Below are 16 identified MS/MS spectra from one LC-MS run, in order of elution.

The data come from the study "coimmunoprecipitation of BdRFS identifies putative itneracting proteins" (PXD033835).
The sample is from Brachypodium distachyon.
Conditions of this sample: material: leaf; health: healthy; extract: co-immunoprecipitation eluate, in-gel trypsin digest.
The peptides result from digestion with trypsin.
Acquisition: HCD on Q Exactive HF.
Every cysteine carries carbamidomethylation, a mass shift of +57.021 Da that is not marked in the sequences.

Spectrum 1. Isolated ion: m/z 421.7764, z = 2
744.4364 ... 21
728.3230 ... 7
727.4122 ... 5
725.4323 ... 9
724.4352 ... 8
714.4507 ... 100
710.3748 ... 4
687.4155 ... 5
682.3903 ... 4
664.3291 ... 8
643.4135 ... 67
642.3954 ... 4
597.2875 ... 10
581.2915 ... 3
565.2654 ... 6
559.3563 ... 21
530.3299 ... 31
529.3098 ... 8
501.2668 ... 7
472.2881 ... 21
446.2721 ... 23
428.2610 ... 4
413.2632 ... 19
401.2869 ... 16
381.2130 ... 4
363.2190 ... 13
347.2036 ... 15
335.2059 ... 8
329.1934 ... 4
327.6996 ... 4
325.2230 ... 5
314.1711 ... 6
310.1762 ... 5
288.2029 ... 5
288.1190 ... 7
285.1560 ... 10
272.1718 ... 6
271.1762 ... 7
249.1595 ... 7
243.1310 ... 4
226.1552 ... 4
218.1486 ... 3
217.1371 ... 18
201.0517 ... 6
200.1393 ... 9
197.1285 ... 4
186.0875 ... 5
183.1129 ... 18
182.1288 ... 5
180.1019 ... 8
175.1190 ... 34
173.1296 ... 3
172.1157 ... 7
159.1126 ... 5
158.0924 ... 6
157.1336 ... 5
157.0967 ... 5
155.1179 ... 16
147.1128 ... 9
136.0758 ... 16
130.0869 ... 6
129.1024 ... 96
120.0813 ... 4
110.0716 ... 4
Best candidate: KAIEILR
Conf.: 98%
Mods: none
Backbone bonds with an ion: 6 of 6
Measured neutral mass: 841.538 Da
Peak identities: [(158.0924, "y(1)-NH3"), (175.1190, "y(1)"), (182.1288, "b(2)-H2O"), (183.1129, "b(2)-NH3"), (200.1393, "b(2)"), (271.1762, "y(2)-NH3"), (288.2029, "y(2)"), (314.1711, "int AIE"), (401.2869, "y(3)"), (413.2632, "prec-NH3++"), (530.3299, "y(4)"), (643.4135, "y(5)"), (714.4507, "y(6)")]

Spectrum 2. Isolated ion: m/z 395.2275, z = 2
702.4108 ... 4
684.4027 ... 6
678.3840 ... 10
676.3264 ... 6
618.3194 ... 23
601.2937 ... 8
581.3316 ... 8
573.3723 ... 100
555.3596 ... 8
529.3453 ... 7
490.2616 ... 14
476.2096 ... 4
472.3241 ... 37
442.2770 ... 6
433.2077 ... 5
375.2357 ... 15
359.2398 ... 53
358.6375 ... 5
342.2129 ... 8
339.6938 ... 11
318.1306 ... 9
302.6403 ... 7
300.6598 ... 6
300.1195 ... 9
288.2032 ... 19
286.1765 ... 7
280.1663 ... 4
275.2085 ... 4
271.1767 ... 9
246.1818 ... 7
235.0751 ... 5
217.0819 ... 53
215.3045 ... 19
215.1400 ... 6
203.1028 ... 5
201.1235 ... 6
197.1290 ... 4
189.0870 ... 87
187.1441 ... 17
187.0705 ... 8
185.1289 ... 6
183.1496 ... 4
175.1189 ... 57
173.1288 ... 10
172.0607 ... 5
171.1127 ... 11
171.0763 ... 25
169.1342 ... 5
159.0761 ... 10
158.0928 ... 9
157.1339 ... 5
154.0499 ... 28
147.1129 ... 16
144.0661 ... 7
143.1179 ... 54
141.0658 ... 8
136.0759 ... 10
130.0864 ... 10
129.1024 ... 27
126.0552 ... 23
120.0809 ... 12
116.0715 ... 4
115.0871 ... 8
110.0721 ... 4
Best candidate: SETLAIR
Conf.: 99%
Mods: none
Backbone bonds with an ion: 6 of 6
Measured neutral mass: 788.440 Da
Peak identities: [(157.1339, "int LA-CO"), (158.0928, "y(1)-NH3"), (175.1189, "y(1)"), (185.1289, "int LA"), (187.1441, "int TL-CO"), (189.0870, "a(2)"), (197.1290, "int TL-H2O"), (215.1400, "int TL"), (217.0819, "b(2)"), (271.1767, "y(2)-NH3"), (286.1765, "int TLA"), (288.2032, "y(2)"), (300.1195, "b(3)-H2O"), (318.1306, "b(3)"), (342.2129, "y(3)-NH3"), (359.2398, "y(3)"), (472.3241, "y(4)"), (555.3596, "y(5)-H2O"), (573.3723, "y(5)"), (684.4027, "y(6)-H2O"), (702.4108, "y(6)")]

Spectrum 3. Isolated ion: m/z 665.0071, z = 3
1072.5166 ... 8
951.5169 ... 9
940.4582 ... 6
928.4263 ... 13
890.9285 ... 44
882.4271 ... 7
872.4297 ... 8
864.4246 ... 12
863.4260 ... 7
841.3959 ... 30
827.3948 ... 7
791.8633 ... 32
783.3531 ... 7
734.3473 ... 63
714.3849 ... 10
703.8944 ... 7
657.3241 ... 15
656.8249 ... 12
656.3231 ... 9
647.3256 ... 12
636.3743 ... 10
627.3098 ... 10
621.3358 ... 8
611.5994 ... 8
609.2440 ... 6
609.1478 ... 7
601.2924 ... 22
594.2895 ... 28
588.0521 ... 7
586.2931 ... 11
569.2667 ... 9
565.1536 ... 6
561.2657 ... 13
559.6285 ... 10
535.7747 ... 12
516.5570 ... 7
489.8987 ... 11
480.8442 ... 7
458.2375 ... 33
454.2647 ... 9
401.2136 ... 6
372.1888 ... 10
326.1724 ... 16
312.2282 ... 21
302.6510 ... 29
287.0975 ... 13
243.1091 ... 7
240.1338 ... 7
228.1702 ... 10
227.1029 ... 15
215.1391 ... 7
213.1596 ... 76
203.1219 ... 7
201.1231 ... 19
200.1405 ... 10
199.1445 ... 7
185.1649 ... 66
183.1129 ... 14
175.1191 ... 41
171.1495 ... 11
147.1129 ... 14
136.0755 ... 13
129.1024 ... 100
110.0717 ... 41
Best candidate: IVVVDHEMPNQGSQQRR
Conf.: 99%
Mods: none
Backbone bonds with an ion: 8 of 16
Measured neutral mass: 1991.999 Da
Peak identities: [(110.0717, "imm. H"), (171.1495, "int VV-CO"), (175.1191, "y(1)"), (185.1649, "a(2)"), (199.1445, "int VV"), (213.1596, "b(2)"), (243.1091, "int NQ"), (312.2282, "b(3)"), (535.7747, "y(9)++"), (561.2657, "y(14)+++"), (594.2895, "y(15)+++"), (601.2924, "y(10)++"), (627.3098, "y(16)+++"), (734.3473, "y(12)++"), (783.3531, "y(13)-NH3++"), (791.8633, "y(13)++"), (841.3959, "y(14)++"), (890.9285, "y(15)++"), (940.4582, "y(16)++")]

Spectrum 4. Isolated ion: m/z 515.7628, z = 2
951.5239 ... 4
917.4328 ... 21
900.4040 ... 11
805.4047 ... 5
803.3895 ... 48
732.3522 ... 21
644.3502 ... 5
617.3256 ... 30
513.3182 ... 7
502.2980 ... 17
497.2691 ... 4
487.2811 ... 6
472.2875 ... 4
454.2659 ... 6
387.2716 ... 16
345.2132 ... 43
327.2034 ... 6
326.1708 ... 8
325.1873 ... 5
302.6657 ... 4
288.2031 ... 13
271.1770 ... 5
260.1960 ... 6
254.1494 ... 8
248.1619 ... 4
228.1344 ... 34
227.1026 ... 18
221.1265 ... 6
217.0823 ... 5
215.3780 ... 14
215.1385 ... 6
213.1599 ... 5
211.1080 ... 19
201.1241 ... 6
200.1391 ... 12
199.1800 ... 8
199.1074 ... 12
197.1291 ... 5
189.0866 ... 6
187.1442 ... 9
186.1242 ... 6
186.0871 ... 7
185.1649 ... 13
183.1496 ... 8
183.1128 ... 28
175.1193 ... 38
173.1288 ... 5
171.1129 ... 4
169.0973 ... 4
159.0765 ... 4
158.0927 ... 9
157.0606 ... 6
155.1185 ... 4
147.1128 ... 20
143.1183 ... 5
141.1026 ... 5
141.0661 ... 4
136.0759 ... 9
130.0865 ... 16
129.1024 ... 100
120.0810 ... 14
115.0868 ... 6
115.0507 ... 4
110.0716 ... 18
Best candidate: LNADDDVIR
Conf.: 99%
Mods: none
Backbone bonds with an ion: 8 of 8
Measured neutral mass: 1029.511 Da
Peak identities: [(158.0927, "y(1)-NH3"), (175.1193, "y(1)"), (200.1391, "a(2)"), (211.1080, "b(2)-NH3"), (228.1344, "b(2)"), (271.1770, "a(3)"), (288.2031, "y(2)"), (387.2716, "y(3)"), (502.2980, "y(4)"), (617.3256, "y(5)"), (732.3522, "y(6)"), (803.3895, "y(7)"), (900.4040, "y(8)-NH3"), (917.4328, "y(8)")]

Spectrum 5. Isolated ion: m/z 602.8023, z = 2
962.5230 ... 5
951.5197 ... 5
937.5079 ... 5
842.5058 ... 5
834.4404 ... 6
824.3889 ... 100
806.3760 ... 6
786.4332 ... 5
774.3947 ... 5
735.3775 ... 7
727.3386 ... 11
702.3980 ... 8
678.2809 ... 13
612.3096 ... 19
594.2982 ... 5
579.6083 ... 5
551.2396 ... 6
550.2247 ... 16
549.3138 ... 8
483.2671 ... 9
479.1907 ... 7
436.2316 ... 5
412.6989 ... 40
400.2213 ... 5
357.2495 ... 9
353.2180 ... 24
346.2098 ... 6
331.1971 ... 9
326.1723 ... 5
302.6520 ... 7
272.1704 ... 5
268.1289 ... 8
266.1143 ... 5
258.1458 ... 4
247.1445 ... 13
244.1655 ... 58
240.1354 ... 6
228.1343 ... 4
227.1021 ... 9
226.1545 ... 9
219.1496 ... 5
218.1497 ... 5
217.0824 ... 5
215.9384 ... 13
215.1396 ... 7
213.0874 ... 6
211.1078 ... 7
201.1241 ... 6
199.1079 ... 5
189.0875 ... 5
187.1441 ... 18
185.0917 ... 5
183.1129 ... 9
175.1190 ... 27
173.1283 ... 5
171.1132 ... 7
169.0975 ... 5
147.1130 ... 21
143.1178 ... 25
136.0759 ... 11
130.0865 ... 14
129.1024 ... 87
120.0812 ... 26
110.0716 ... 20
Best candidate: (pyro)-QVGLPDEHAQK
Conf.: 99%
Mods: cyclisation to pyroglutamate on the N-terminus
Backbone bonds with an ion: 8 of 10
Measured neutral mass: 1203.590 Da
Peak identities: [(110.0716, "imm. H"), (129.1024, "y(1)-H2O"), (130.0865, "y(1)-NH3"), (147.1130, "y(1)"), (183.1129, "a(2)"), (211.1078, "b(2)"), (240.1354, "a(3)"), (258.1458, "y(2)-NH3"), (268.1289, "b(3)"), (326.1723, "int LPD"), (346.2098, "y(3)"), (412.6989, "y(7)++"), (479.1907, "int PDEH"), (483.2671, "y(4)"), (550.2247, "int PDEHA"), (612.3096, "y(5)"), (678.2809, "int PDEHAQ"), (727.3386, "y(6)"), (806.3760, "y(7)-H2O"), (824.3889, "y(7)")]

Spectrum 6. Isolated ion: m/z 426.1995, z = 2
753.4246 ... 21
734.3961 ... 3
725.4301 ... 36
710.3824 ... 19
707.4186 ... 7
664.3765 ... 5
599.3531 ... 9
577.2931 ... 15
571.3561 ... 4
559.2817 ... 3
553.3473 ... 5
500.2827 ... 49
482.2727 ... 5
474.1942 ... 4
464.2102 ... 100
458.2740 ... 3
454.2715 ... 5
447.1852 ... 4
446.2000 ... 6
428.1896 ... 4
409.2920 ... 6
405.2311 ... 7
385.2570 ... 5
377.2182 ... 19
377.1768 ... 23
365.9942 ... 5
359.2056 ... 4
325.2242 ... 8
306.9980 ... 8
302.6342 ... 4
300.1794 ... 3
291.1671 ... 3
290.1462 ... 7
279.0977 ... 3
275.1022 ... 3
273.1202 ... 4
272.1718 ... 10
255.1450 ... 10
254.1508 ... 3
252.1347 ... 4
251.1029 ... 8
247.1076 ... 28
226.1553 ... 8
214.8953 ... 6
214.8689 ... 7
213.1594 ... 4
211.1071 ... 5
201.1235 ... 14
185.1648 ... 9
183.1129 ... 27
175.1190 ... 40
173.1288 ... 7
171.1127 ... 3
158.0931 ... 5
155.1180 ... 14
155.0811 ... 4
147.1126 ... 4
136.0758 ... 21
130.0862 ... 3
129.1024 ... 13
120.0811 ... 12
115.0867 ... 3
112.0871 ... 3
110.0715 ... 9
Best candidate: (pyro)-QYLSSDR
Conf.: 99%
Mods: cyclisation to pyroglutamate on the N-terminus
Backbone bonds with an ion: 5 of 6
Measured neutral mass: 850.384 Da
Peak identities: [(112.0871, "imm. R-NH3"), (136.0758, "imm. Y"), (158.0931, "y(1)-NH3"), (175.1190, "y(1)"), (247.1076, "a(2)"), (273.1202, "y(2)-NH3"), (275.1022, "b(2)"), (290.1462, "y(2)"), (377.1768, "y(3)"), (446.2000, "y(4)-H2O"), (447.1852, "y(4)-NH3"), (464.2102, "y(4)"), (559.2817, "y(5)-H2O"), (577.2931, "y(5)")]

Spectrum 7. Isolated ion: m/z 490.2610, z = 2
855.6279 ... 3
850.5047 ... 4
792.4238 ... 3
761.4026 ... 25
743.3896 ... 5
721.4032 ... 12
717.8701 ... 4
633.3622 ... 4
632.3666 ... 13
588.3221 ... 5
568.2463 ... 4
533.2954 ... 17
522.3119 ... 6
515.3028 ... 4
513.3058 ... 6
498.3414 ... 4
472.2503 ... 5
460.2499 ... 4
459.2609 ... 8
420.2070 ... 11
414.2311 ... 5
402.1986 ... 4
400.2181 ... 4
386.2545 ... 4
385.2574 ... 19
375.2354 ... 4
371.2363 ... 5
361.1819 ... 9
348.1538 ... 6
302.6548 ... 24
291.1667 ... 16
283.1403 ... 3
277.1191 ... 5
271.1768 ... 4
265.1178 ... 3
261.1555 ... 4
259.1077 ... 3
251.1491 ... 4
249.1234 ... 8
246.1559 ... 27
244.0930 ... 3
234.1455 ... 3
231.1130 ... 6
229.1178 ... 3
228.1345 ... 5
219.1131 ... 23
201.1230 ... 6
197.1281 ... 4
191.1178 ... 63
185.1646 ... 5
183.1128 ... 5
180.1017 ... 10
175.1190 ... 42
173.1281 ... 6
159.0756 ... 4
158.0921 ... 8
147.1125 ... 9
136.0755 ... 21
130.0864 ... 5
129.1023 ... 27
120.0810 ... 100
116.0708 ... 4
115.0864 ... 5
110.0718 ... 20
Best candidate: AFEVLEGSK
Conf.: 99%
Mods: none
Backbone bonds with an ion: 7 of 8
Measured neutral mass: 978.507 Da
Peak identities: [(120.0810, "imm. F"), (129.1023, "y(1)-H2O"), (130.0864, "y(1)-NH3"), (147.1125, "y(1)"), (191.1178, "a(2)"), (201.1230, "int EV-CO"), (219.1131, "b(2)"), (229.1178, "int EV"), (234.1455, "y(2)"), (249.1234, "int FE-CO"), (259.1077, "int FE-H2O"), (277.1191, "int FE"), (291.1667, "y(3)"), (348.1538, "b(3)"), (402.1986, "y(4)-H2O"), (420.2070, "y(4)"), (533.2954, "y(5)"), (632.3666, "y(6)"), (743.3896, "y(7)-H2O"), (761.4026, "y(7)")]

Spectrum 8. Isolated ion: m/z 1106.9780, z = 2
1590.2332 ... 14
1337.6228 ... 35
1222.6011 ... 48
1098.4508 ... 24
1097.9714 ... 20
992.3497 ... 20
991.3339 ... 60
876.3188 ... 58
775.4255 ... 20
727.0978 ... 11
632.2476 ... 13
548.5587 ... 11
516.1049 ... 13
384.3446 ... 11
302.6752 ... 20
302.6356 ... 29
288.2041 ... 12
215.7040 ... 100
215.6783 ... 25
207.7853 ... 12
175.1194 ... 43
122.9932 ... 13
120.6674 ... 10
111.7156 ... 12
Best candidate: CAERDEDDFNGESETAVLR
Conf.: 90%
Mods: only the fixed ones
Backbone bonds with an ion: 6 of 18
Measured neutral mass: 2211.941 Da
Peak identities: [(175.1194, "y(1)"), (288.2041, "y(2)"), (632.2476, "b(5)"), (775.4255, "y(7)"), (876.3188, "b(7)"), (991.3339, "b(8)"), (1097.9714, "prec-H2O++"), (1098.4508, "prec-NH3++"), (1222.6011, "y(11)"), (1337.6228, "y(12)")]

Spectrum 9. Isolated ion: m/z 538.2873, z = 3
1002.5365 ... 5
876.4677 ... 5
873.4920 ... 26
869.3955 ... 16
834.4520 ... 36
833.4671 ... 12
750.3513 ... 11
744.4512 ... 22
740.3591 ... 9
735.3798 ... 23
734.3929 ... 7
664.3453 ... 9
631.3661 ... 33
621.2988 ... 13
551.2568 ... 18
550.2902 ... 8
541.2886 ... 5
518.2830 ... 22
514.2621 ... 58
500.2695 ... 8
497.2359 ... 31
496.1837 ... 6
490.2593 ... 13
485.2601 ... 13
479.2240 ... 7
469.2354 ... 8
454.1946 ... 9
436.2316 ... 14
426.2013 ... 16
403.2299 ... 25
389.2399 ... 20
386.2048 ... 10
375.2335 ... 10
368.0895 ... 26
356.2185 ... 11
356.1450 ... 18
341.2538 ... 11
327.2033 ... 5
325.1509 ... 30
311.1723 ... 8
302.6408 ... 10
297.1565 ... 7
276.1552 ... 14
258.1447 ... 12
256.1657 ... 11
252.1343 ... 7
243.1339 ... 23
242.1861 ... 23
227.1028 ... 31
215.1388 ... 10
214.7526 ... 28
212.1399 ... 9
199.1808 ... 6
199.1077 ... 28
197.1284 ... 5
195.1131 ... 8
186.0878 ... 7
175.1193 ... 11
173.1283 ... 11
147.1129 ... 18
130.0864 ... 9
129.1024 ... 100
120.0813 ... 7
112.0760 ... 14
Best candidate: KADAQPEEIIEIEK
Conf.: 99%
Mods: none
Backbone bonds with an ion: 10 of 13
Measured neutral mass: 1611.840 Da
Peak identities: [(129.1024, "y(1)-H2O"), (130.0864, "y(1)-NH3"), (147.1129, "y(1)"), (258.1447, "y(2)-H2O"), (276.1552, "y(2)"), (297.1565, "b(3)-H2O"), (356.1450, "int PEE"), (356.2185, "int EII"), (386.2048, "b(4)"), (389.2399, "y(3)"), (426.2013, "b(8)-H2O++"), (485.2601, "int EEII"), (497.2359, "b(5)-NH3"), (500.2695, "y(4)-H2O"), (514.2621, "b(5)"), (518.2830, "y(4)"), (541.2886, "y(9)-H2O++"), (631.3661, "y(5)"), (740.3591, "b(7)"), (744.4512, "y(6)"), (869.3955, "b(8)"), (873.4920, "y(7)"), (1002.5365, "y(8)")]

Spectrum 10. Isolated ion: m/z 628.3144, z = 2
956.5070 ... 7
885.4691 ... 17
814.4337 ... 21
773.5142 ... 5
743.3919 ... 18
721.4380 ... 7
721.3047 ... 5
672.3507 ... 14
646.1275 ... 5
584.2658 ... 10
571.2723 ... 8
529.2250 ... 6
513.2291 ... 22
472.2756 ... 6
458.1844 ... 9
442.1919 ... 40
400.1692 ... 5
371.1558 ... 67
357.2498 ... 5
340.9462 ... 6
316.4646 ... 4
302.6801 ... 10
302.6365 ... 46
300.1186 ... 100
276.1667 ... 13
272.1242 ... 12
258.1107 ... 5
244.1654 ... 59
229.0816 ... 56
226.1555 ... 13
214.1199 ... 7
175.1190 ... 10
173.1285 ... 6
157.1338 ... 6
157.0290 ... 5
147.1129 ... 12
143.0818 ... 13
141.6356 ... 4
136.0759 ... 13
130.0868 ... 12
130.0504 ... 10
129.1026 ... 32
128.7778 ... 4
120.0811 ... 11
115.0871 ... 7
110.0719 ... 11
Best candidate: (ac)-GEAAAAAAEDIPK
Conf.: 99%
Mods: acetylation on the N-terminus
Backbone bonds with an ion: 10 of 12
Measured neutral mass: 1254.614 Da
Peak identities: [(115.0871, "int AA-CO"), (129.1026, "y(1)-H2O"), (130.0868, "y(1)-NH3"), (143.0818, "int AA"), (147.1129, "y(1)"), (214.1199, "int AAA"), (226.1555, "y(2)-H2O"), (229.0816, "b(2)"), (244.1654, "y(2)"), (272.1242, "a(3)"), (300.1186, "b(3)"), (357.2498, "y(3)"), (371.1558, "b(4)"), (442.1919, "b(5)"), (472.2756, "y(4)"), (513.2291, "b(6)"), (584.2658, "b(7)"), (672.3507, "y(6)"), (743.3919, "y(7)"), (814.4337, "y(8)"), (885.4691, "y(9)"), (956.5070, "y(10)")]

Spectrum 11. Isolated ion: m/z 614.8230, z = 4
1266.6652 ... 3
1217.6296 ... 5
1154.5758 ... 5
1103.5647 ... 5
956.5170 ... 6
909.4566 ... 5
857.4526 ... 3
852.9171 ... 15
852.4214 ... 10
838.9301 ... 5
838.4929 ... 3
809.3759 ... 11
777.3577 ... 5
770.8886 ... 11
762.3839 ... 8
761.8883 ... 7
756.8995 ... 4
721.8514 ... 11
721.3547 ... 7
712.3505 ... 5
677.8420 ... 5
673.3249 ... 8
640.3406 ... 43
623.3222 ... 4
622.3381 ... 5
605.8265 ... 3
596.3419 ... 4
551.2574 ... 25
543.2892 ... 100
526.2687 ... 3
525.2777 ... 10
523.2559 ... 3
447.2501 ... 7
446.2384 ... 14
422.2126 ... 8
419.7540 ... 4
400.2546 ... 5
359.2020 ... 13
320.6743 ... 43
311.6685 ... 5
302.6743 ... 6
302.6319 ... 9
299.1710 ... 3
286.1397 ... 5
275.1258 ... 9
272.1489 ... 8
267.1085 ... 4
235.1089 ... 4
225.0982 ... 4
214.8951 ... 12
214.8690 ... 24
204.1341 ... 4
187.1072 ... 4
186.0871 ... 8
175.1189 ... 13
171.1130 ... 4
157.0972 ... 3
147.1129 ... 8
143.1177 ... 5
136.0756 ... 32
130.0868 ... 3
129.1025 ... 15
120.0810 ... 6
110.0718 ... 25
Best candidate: ANVHEPEILVDHSVYLPPSPSR
Conf.: 99%
Mods: none
Backbone bonds with an ion: 14 of 21
Measured neutral mass: 2455.263 Da
Peak identities: [(110.0718, "imm. H"), (136.0756, "imm. Y"), (175.1189, "y(1)"), (186.0871, "b(2)"), (187.1072, "int SV"), (225.0982, "int HS"), (267.1085, "int HE"), (272.1489, "y(5)++"), (311.6685, "y(6)-H2O++"), (320.6743, "y(6)++"), (359.2020, "y(3)"), (422.2126, "b(4)"), (446.2384, "y(4)"), (525.2777, "y(5)-H2O"), (526.2687, "y(5)-NH3"), (543.2892, "y(5)"), (551.2574, "b(5)"), (622.3381, "y(6)-H2O"), (623.3222, "y(6)-NH3"), (640.3406, "y(6)"), (677.8420, "b(12)++"), (712.3505, "b(13)-H2O++"), (721.3547, "b(13)++"), (721.8514, "b(13)++ M+1"), (761.8883, "b(14)-H2O++"), (762.3839, "b(14)-NH3++"), (770.8886, "b(14)++"), (777.3577, "b(7)"), (852.4214, "b(15)++"), (852.9171, "b(15)++ M+1"), (1217.6296, "b(11)")]

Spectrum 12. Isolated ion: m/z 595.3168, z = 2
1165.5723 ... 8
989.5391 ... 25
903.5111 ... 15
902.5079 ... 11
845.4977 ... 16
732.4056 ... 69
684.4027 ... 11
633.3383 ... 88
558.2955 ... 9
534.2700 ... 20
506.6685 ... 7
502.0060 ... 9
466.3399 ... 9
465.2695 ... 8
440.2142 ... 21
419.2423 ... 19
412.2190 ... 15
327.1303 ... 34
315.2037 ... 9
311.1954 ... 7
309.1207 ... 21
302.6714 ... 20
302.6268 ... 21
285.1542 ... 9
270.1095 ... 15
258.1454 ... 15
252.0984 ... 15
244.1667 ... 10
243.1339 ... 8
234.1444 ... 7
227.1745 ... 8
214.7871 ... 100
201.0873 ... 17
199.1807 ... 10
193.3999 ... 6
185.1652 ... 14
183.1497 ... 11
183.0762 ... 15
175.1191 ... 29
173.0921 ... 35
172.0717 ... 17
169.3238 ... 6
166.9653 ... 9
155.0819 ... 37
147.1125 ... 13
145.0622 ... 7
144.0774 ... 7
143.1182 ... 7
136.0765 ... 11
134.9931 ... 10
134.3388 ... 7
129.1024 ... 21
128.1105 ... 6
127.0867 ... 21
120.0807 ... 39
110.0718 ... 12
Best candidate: EASGLVVDMIR
Conf.: 99%
Mods: none
Backbone bonds with an ion: 8 of 10
Measured neutral mass: 1188.619 Da
Peak identities: [(145.0622, "int SG"), (173.0921, "a(2)"), (175.1191, "y(1)"), (183.0762, "b(2)-H2O"), (201.0873, "b(2)"), (258.1454, "int SGL"), (270.1095, "b(3)-H2O"), (327.1303, "b(4)-H2O"), (419.2423, "y(3)"), (440.2142, "b(5)-H2O"), (534.2700, "y(4)"), (633.3383, "y(5)"), (732.4056, "y(6)"), (845.4977, "y(7)"), (902.5079, "y(8)"), (989.5391, "y(9)")]

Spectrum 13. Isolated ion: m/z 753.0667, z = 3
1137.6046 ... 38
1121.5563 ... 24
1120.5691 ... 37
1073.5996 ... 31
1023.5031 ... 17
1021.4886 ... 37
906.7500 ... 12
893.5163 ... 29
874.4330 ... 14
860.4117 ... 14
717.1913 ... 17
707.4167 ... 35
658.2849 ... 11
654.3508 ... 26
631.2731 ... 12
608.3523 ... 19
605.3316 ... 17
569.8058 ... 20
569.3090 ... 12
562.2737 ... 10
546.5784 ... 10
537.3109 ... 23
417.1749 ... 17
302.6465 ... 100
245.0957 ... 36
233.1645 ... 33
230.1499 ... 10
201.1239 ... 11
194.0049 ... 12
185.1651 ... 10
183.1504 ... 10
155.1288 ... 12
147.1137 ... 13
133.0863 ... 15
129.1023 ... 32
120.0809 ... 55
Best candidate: FITKDPDGFVPM(ox)SVVASFRK
Conf.: 90%
Mods: oxidation on M12
Backbone bonds with an ion: 9 of 19
Measured neutral mass: 2256.178 Da
Peak identities: [(120.0809, "imm. F"), (129.1023, "y(1)-H2O"), (147.1137, "y(1)"), (230.1499, "int TK"), (233.1645, "a(2)"), (245.0957, "int PM(ox)"), (417.1749, "int PDGF"), (537.3109, "y(4)"), (569.3090, "y(10)++"), (605.3316, "b(5)"), (608.3523, "y(5)"), (707.4167, "y(6)"), (874.4330, "b(8)"), (893.5163, "y(8)"), (1021.4886, "b(9)"), (1120.5691, "b(10)"), (1137.6046, "y(10)")]

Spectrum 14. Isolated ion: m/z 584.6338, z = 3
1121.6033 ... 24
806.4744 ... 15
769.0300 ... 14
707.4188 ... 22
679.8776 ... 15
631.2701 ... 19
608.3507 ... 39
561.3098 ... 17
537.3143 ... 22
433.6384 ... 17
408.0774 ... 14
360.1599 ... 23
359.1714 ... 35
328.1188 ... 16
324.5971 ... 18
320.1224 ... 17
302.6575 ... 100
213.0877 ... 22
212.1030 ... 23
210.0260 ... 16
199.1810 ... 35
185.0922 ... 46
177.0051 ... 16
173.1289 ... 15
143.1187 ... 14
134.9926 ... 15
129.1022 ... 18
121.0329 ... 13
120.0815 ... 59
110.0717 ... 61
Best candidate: DPDGFVPMSVVASFRK
Conf.: 90%
Mods: none
Backbone bonds with an ion: 6 of 15
Measured neutral mass: 1750.880 Da
Peak identities: [(120.0815, "imm. F"), (129.1022, "y(1)-H2O"), (185.0922, "a(2)"), (213.0877, "b(2)"), (320.1224, "int DGF"), (328.1188, "b(3)"), (537.3143, "y(4)"), (561.3098, "y(10)++"), (608.3507, "y(5)"), (631.2701, "b(6)"), (707.4188, "y(6)"), (1121.6033, "y(10)")]

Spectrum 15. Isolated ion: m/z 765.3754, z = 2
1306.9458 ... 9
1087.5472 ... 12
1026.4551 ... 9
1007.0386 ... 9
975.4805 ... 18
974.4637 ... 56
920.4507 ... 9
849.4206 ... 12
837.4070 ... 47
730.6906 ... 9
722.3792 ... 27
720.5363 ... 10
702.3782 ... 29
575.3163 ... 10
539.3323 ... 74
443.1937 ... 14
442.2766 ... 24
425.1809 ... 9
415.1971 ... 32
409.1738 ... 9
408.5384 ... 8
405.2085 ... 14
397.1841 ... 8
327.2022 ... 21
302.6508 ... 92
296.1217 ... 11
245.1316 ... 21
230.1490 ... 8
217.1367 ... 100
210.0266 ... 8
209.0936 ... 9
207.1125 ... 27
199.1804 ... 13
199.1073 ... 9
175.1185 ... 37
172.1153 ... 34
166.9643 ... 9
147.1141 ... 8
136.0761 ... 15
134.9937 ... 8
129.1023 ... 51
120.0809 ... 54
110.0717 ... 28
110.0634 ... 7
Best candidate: (pyro)-QPSFLHDFAVTER
Conf.: 99%
Mods: cyclisation to pyroglutamate on the N-terminus
Backbone bonds with an ion: 10 of 12
Measured neutral mass: 1528.736 Da
Peak identities: [(110.0717, "imm. H"), (120.0809, "imm. F"), (175.1185, "y(1)"), (209.0936, "b(2)"), (296.1217, "b(3)"), (405.2085, "y(3)"), (415.1971, "a(4)"), (425.1809, "b(4)-H2O"), (443.1937, "b(4)"), (575.3163, "y(5)"), (722.3792, "y(6)"), (837.4070, "y(7)"), (974.4637, "y(8)"), (1026.4551, "b(9)"), (1087.5472, "y(9)")]

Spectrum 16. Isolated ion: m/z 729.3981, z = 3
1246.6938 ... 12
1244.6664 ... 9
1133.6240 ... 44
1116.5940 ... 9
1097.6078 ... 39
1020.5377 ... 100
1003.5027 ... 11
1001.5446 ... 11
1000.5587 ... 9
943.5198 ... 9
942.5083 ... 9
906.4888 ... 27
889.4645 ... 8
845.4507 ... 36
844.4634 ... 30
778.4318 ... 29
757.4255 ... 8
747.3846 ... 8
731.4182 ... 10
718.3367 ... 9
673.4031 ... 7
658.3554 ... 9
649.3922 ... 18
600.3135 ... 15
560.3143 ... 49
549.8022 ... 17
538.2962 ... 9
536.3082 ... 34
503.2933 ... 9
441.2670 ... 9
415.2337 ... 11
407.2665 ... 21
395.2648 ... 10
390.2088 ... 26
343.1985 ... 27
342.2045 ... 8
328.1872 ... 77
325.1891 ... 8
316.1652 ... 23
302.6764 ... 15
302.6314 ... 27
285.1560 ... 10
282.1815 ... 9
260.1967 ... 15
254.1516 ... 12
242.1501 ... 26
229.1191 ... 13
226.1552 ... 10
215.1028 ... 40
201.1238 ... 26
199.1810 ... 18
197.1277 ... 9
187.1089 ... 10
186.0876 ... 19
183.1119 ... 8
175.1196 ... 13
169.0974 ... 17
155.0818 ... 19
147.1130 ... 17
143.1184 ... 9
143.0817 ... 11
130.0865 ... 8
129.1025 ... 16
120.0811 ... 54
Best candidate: AAVTPAFVGQFPGVNGLGISGAR
Conf.: 99%
Mods: none
Backbone bonds with an ion: 15 of 22
Measured neutral mass: 2185.172 Da
Peak identities: [(120.0811, "imm. F"), (143.0817, "b(2)"), (175.1196, "y(1)"), (242.1501, "b(3)"), (254.1516, "int PGV"), (285.1560, "int VGQ"), (316.1652, "int PAF"), (325.1891, "b(4)-H2O"), (343.1985, "b(4)"), (390.2088, "y(4)"), (415.2337, "int PAFV"), (503.2933, "y(5)"), (538.2962, "int PGVNGL"), (560.3143, "y(6)"), (600.3135, "int PAFVGQ"), (658.3554, "b(7)"), (673.4031, "y(7)"), (757.4255, "b(8)"), (844.4634, "y(9)"), (942.5083, "b(10)"), (943.5198, "y(10)"), (1000.5587, "y(11)"), (1097.6078, "y(12)"), (1244.6664, "y(13)")]